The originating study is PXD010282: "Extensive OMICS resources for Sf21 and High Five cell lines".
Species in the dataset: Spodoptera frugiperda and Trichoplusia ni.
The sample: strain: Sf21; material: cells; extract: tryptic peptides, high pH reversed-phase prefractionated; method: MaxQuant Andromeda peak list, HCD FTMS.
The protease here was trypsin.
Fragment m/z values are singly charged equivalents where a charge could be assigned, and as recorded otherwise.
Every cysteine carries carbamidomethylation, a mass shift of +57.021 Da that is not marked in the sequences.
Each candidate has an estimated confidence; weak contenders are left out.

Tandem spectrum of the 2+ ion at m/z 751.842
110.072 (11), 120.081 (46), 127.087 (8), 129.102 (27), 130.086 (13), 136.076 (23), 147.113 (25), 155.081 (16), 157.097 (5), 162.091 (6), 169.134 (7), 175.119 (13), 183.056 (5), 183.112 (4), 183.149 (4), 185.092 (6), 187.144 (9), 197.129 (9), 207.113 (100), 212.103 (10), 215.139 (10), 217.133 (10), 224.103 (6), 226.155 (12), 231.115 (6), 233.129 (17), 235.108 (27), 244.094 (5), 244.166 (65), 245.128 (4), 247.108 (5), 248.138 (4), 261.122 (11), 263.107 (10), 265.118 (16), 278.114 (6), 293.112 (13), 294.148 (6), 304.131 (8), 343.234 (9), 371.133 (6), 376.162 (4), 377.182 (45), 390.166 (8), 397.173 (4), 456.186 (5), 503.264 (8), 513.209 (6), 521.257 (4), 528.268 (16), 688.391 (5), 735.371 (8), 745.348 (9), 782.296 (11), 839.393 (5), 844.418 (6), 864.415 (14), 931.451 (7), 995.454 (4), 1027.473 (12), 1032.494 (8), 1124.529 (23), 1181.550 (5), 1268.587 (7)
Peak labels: Imm-F = 120.081, GP-CO internal = 127.087, y1-H2O = 129.102, y1-NH3 = 130.086, Imm-Y = 136.076, y1 = 147.113, GP internal = 155.081, VP-CO internal = 169.134, VP internal = 197.129, a2 = 207.113, y2-H2O = 226.155, PY-CO internal = 233.129, b2 = 235.108, EN internal = 244.094, y2 = 244.166, PY internal = 261.122, YE-CO internal = 265.118, NY internal = 278.114, YE internal = 293.112, a3 = 294.148, b3-H2O = 304.131, y3 = 343.234, PYE internal = 390.166, y6 = 735.371, PYENYD internal = 782.296, y7 = 864.415, y8 = 1027.473, y9 = 1124.529, y10 = 1181.550, y11 = 1268.587
Peptide call: SFSGPYENYDVPK [99%]
PTMs: none | Elemental formula: C69H95N15O23 | Share of listed intensity explained: 67% | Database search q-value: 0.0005 | Stretches of unproven order: S1-F2, N8-D10